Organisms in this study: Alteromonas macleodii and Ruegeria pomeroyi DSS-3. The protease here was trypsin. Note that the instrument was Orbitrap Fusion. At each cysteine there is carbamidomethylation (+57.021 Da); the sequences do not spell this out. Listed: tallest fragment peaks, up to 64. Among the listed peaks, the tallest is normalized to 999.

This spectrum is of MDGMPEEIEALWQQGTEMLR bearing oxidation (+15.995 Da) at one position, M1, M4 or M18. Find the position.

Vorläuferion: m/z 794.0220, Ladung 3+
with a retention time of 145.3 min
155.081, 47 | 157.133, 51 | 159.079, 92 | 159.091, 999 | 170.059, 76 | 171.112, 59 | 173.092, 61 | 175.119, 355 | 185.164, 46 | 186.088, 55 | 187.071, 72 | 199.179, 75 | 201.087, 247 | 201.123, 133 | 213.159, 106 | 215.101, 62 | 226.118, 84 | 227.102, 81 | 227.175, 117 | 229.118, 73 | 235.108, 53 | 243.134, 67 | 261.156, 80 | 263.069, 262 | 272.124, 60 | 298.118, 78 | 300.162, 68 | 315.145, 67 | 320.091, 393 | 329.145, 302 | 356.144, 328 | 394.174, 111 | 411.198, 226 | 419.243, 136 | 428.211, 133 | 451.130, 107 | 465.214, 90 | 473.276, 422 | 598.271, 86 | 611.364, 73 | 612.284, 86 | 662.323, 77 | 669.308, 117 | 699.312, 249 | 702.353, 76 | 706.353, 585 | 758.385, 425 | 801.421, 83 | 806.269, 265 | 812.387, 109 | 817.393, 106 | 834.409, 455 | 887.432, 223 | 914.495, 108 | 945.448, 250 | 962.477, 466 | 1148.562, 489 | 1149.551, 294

ion(s): b2 at 263.069 and b3 at 320.091 | fits: M1 | does not fit: M4. Looking at y6 at 706.353, y8 at 962.477 and y9 at 1148.562, the match is with M1, not with M18. The modification lies on M1, hence M[+15.9949]DGMPEEIEALWQQGTEMLR.

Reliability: high
Assignments: 175.119 y1 +R | 419.243 y3 +ML | 706.353 y6 +GTE | 834.409 y7 +Q | 962.477 y8 +Q | 1148.562 y9 +W | 263.069 b2 +M[+15.9949]D | 320.091 b3 +G | 451.130 b4 +M | 806.269 b7 +PEE | 817.393 y7-NH3 | 945.448 y8-NH3 | 173.092 internal-EA-CO | 186.088 internal-QG | 201.087 internal-EA | 227.102 internal-PE | 243.134 internal-EI | 315.145 internal-WQ | 356.144 internal-PEE | 598.271 internal-PEEIE | 669.308 internal-PEEIEA | 159.091 imm. W